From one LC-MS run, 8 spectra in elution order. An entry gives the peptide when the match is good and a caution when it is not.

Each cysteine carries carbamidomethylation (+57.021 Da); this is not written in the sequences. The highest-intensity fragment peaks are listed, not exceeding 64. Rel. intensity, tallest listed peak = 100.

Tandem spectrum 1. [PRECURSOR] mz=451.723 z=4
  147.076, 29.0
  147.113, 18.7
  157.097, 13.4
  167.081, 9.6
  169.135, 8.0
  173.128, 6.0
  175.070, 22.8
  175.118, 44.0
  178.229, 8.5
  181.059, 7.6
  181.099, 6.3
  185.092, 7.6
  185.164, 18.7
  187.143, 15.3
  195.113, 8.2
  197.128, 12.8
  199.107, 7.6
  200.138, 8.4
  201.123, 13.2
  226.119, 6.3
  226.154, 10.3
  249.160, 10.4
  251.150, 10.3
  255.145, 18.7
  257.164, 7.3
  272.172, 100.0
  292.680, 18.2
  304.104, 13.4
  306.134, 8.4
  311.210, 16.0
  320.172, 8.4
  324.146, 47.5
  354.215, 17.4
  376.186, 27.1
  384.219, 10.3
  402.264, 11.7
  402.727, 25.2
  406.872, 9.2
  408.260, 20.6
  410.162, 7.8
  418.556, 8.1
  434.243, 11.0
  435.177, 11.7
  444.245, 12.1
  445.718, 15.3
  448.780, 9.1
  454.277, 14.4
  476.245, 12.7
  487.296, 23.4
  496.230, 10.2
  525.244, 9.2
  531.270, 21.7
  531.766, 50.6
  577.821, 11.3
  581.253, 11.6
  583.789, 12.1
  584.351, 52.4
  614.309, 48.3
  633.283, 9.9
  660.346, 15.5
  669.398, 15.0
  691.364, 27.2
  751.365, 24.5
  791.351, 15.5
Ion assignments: 175.118 is y1 +R, 272.172 is y2 +P, 487.296 is y4 +SK, 584.351 is y5 +P, 292.680 is y5++, 255.145 is y2-NH3, 167.081 is b2-H3PO4
Interpretation: S(+79.97)PTAGDKDGPTLPSKPR
Est. probability: 0.60
Lower-ranked matches: SPT(+79.97)AGDKDGPTLPSKPR [0.15]; SPTAGDKDGPT(+79.97)LPSKPR [0.10]
Too few site-determining ions to place the modification firmly.

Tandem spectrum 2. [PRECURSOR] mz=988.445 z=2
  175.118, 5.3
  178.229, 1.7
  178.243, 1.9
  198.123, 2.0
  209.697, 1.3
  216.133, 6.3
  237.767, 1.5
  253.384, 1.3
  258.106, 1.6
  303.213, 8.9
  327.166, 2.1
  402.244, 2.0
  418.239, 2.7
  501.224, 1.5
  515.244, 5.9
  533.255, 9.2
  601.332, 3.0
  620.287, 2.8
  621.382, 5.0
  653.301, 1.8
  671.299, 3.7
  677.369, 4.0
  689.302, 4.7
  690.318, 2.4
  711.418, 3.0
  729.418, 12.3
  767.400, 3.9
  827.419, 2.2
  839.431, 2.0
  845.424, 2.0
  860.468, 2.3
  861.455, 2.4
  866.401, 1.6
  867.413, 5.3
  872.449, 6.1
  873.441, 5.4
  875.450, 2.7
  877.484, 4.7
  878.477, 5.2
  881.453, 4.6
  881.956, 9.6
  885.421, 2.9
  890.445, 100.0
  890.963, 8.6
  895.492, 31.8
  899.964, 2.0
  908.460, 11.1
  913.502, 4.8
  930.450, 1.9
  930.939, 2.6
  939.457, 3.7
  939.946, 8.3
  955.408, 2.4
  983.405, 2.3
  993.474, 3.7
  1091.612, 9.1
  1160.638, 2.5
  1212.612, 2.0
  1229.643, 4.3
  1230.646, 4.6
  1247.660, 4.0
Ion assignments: 303.213 is y2 +RK, 418.239 is y3 +D, 729.418 is y6 +PTL, 993.474 is y8 +PS(+79.97), 533.255 is b5, 620.287 is b6 +S, 983.405 is b9 +S(+79.97)PV, 711.418 is y6-H2O, 895.492 is y8-H3PO4, 1091.612 is y10-H3PO4, 258.106 is b3-H2O, 515.244 is b5-H2O, 689.302 is b7-H3PO4, 885.421 is b9-H3PO4, 866.401 is b16-H3PO4++, 955.408 is a9, 939.457 is p-H3PO4++
Interpretation: TSSKESS(+79.97)PVPS(+79.97)PTLDRK
Est. probability: 0.95
Modifications: phosphorylation on S7 and phosphorylation on S11 | Theoretical neutral mass: 1974.8701 Da | Intensity explained: 29% | Order not fixed by the main ion series: T1-E5, S7-V9, P10-S11, P12-L14, R16-K17

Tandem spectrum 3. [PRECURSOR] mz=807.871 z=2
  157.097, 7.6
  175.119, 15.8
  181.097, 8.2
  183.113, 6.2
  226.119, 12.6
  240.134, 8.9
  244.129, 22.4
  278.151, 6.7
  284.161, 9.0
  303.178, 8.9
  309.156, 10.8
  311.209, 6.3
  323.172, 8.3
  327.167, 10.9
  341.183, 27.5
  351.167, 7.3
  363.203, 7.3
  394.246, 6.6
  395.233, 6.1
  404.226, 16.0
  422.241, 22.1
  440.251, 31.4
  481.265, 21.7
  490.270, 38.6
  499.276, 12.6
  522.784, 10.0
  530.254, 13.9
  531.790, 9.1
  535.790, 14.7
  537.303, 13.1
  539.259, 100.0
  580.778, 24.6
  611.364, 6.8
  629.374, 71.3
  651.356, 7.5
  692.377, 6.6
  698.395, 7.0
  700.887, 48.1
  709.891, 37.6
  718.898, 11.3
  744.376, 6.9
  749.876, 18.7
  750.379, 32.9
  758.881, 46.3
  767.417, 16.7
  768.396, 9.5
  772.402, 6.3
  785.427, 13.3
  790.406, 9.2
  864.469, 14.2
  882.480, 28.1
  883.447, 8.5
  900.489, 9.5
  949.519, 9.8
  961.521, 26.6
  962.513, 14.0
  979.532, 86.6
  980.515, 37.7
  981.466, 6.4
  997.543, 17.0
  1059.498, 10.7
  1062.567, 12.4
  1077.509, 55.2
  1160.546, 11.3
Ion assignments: 175.119 is y1 +R, 303.178 is y2 +Q, 404.226 is y3 +T, 629.374 is y5 +PK, 1077.509 is y9, 539.259 is y9++, 157.097 is b2 +VG, 244.129 is b3 +S, 611.364 is y5-H2O, 698.395 is y6-H3PO4, 785.427 is y7-H3PO4, 882.480 is y8-H3PO4, 979.532 is y9-H3PO4, 1059.498 is y9-H2O, 490.270 is y9-H3PO4++, 530.254 is y9-H2O++, 1160.546 is y10-H3PO4, 580.778 is y10-H3PO4++, 226.119 is b3-H2O, 440.251 is b5-H3PO4, 537.303 is b6-H3PO4, 758.881 is p-H3PO4++
Interpretation: VGSLT(+79.97)PPSS(+79.97)PKTQR
Est. probability: 0.95
Modifications: phosphorylation on T5 and phosphorylation on S9 | Theoretical neutral mass: 1613.7216 Da | Intensity explained: 52% | Order not fixed by the main ion series: V1-G2, L4-T5, P6-S9, P10-K11

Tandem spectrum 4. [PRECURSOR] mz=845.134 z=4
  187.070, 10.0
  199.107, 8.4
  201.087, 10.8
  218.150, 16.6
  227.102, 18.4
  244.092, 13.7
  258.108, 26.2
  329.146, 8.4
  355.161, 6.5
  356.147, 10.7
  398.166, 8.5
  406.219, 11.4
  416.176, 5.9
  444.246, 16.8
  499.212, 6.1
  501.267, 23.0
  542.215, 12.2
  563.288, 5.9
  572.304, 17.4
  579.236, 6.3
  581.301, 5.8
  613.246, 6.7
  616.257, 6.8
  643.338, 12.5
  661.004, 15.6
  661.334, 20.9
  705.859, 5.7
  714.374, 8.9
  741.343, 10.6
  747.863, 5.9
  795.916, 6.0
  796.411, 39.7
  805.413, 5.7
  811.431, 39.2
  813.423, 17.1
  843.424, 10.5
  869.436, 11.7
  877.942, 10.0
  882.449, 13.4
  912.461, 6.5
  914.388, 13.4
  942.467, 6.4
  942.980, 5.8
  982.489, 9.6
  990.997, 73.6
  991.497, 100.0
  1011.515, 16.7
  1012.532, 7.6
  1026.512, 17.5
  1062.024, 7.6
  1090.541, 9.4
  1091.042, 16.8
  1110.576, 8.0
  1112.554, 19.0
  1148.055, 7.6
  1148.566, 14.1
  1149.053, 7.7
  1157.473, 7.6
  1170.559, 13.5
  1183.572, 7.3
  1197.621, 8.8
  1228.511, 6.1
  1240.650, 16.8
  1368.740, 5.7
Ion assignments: 218.150 is y2 +AK, 444.246 is y4 +PE, 501.267 is y5 +G, 572.304 is y6 +A, 643.338 is y7 +A, 714.374 is y8 +A, 811.431 is y9 +P, 406.219 is y9++, 1011.515 is y11 +EA, 1112.554 is y12 +T, 1240.650 is y13 +K, 1368.740 is y14 +K, 813.423 is y17++ +GEA, 877.942 is y18++ +E, 942.467 is y19++ +E, 990.997 is y20++ +P, 661.004 is y20+++, 1026.512 is y21++ +A, 1062.024 is y22++ +A, 1090.541 is y23++ +G, 1148.055 is y24++ +D, 1183.572 is y25++ +A, 258.108 is b3 +AGE, 329.146 is b4 +A, 416.176 is b5 +S, 616.257 is b7 +AE, 869.436 is y18-NH3++, 982.489 is y20-NH3++, 398.166 is b5-H2O, 914.388 is b11-H3PO4, 1157.473 is b14-H3PO4, 1228.511 is b15-H3PO4, 187.070 is internal GE, 199.107 is internal PE-CO, 201.087 is internal EA, 227.102 is internal PE, 244.092 is internal ADG, 355.161 is internal AGPE, 356.147 is internal PEE, 613.246 is internal PEEGEA, 661.334 is y20+++ M+1, 991.497 is y20++ M+1, 1091.042 is y23++ M+1, 1148.566 is y24++ M+1
Interpretation: AGEASAES(+79.97)TGAADGAAPEEGEAKKTEAPAAAGPEAK
Est. probability: 0.60
Lower-ranked matches: AGEASAEST(+79.97)GAADGAAPEEGEAKKTEAPAAAGPEAK [0.35]
Too few site-determining ions to place the modification firmly.

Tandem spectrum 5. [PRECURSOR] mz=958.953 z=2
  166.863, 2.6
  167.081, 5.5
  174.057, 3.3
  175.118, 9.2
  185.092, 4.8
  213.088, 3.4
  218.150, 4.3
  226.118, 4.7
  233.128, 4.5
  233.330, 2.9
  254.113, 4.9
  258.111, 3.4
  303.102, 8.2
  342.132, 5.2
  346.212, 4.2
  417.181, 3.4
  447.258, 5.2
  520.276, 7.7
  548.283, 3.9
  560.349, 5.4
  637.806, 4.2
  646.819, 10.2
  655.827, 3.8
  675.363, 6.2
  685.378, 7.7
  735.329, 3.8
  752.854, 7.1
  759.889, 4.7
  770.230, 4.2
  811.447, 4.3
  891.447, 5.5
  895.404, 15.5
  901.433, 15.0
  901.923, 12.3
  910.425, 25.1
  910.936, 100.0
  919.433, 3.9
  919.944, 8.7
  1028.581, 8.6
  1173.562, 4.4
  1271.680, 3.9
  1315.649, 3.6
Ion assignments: 218.150 is y2 +AK, 346.212 is y3 +Q, 447.258 is y4 +T, 560.349 is y5 +L, 675.363 is y6 +D, 1028.581 is y9 +PQK, 548.283 is b5, 1271.680 is y12-H3PO4, 417.181 is b4-H2O, 233.128 is a2, 520.276 is a5
Interpretation: YPSSISSS(+79.97)PQKDLTQAK
Est. probability: 0.55
Lower-ranked matches: YPSSISS(+79.97)SPQKDLTQAK [0.15]; YPSSIS(+79.97)SSPQKDLTQAK [0.15]
Too few site-determining ions to place the modification firmly.

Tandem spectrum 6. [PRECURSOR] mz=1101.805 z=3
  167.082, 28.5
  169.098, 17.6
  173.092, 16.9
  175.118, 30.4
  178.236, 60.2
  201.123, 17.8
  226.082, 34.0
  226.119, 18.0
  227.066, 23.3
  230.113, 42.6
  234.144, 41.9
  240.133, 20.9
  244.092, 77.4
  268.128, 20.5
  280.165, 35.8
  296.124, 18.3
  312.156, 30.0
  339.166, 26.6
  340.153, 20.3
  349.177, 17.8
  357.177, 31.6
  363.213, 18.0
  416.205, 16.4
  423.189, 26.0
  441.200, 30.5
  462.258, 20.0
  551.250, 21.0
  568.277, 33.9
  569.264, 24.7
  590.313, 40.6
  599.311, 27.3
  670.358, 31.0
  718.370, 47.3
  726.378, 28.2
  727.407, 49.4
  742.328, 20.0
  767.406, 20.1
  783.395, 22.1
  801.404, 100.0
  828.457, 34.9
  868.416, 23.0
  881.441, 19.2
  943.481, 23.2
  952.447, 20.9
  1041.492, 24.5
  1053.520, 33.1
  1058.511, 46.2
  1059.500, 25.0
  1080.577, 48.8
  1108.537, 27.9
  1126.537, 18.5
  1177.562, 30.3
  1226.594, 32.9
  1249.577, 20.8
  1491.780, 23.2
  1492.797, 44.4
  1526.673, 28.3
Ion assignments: 234.144 is y2 +SK, 462.258 is y4 +LD, 590.313 is y6 +GA, 801.404 is y8 +PN, 1058.511 is y10 +QE, 244.092 is b2 +QD, 357.177 is b3 +I, 783.395 is y8-H2O, 1041.492 is y10-NH3, 1526.673 is y15-NH3, 226.082 is b2-H2O, 227.066 is b2-NH3, 339.166 is b3-H2O, 340.153 is b3-NH3, 441.200 is b4-NH3, 568.277 is b5-H2O
Interpretation: QDITQLEES(+79.97)IRADT(+79.97)PSGDEQEPNGALDSK
Est. probability: 0.55
Lower-ranked matches: QDITQLEESIRADT(+79.97)PS(+79.97)GDEQEPNGALDSK [0.20]; QDITQLEES(+79.97)IRADTPS(+79.97)GDEQEPNGALDSK [0.15]
Too few site-determining ions to place the modification firmly.

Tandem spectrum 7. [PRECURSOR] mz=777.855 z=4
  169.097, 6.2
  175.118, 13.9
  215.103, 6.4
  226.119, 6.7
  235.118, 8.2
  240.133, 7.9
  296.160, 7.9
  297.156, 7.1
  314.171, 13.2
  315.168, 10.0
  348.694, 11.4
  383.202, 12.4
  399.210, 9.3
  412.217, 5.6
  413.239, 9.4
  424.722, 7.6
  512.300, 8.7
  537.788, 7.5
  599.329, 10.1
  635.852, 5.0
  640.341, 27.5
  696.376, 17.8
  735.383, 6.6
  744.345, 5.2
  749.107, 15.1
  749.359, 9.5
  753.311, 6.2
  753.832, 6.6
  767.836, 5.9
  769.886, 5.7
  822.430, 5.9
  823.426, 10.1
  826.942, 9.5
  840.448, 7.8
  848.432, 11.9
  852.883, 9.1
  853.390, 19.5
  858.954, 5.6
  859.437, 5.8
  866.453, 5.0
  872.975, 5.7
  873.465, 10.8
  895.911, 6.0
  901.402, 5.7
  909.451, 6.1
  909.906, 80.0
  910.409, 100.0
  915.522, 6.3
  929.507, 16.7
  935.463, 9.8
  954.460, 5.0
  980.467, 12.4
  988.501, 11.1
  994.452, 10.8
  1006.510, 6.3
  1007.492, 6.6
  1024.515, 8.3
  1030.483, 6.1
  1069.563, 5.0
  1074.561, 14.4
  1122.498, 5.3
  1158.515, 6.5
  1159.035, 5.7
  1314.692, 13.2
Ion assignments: 175.118 is y1 +R, 399.210 is y3 +SH, 512.300 is y4 +L, 696.376 is y6 +PS, 348.694 is y6++, 1122.498 is y10, 599.329 is b6, 383.202 is y7-H3PO4++, 866.453 is y8-H3PO4, 1024.515 is y10-H3PO4
Interpretation: ATVVVEATEPEPS(+79.97)GSIGNPAASTS(+79.97)PSLSHR
Est. probability: 0.25
Lower-ranked matches: ATVVVEATEPEPSGS(+79.97)IGNPAASTS(+79.97)PSLSHR [0.25]; AT(+79.97)VVVEATEPEPSGSIGNPAASTS(+79.97)PSLSHR [0.25]; ATVVVEAT(+79.97)EPEPSGSIGNPAASTS(+79.97)PSLSHR [0.15]
Too few site-determining ions to place the modification firmly.

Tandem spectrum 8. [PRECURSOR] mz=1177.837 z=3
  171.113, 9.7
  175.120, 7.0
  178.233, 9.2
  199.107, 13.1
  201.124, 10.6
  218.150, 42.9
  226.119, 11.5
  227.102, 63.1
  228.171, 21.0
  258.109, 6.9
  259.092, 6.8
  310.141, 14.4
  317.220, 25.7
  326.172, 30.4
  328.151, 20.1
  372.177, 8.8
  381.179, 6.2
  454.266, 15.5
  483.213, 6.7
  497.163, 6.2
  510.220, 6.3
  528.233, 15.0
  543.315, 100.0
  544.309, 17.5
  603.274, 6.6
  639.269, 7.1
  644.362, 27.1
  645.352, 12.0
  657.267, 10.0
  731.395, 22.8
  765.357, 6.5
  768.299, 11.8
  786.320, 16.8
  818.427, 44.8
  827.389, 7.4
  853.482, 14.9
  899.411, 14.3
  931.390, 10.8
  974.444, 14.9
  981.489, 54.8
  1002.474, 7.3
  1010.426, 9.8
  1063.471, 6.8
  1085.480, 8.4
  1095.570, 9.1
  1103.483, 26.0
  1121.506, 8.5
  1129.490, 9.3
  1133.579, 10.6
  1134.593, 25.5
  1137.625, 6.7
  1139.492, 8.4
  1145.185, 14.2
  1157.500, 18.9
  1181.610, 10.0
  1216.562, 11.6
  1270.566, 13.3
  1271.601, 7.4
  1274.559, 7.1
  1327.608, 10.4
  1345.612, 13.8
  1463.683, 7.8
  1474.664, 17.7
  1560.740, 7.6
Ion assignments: 218.150 is y2 +KA, 317.220 is y3 +V, 543.315 is y5 +PE, 644.362 is y6 +T, 731.395 is y7 +S, 818.427 is y8 +S, 981.489 is y9 +Y, 1181.610 is y11 +SI, 171.113 is b2 +IG, 974.444 is b9, 1103.483 is b10 +E, 1216.562 is b11 +L, 1345.612 is b12 +E, 1474.664 is b13 +E, 201.124 is y2-NH3, 827.389 is b8-H2O, 1085.480 is b10-H2O, 1327.608 is b12-H2O, 1145.185 is p-H3PO4+++, 199.107 is internal TP, 227.102 is internal PE, 228.171 is internal VK, 259.092 is internal EE, 310.141 is internal PET-H2O, 326.172 is internal PEV, 328.151 is internal PET, 372.177 is internal EEL, 454.266 is internal PEVK, 528.233 is internal PETAE
Interpretation: IGFPETAEEELEEIAS(+79.97)ENS(+79.97)DSIYSSTPEVKA
Est. probability: 0.75
Lower-ranked matches: IGFPETAEEELEEIASENS(+79.97)DS(+79.97)IYSSTPEVKA [0.10]; IGFPETAEEELEEIAS(+79.97)ENSDS(+79.97)IYSSTPEVKA [0.05]
Too few site-determining ions to place the modification firmly.

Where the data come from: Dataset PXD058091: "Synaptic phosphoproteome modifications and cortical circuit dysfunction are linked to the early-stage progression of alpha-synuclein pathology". Sampled organism(s): Mus musculus. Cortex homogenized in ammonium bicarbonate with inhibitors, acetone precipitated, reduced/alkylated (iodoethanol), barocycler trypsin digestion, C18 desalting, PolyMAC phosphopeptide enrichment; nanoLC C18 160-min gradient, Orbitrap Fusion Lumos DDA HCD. Sample conditions: strain: C57; material: sensorimotor cortex homogenate; treatment: monomeric alpha-synuclein (control); time: 3 months post-injection; extract: phosphopeptide enrichment (PolyMAC). The protease here was trypsin. Instrument: Orbitrap Fusion Lumos (fragmentation by HCD).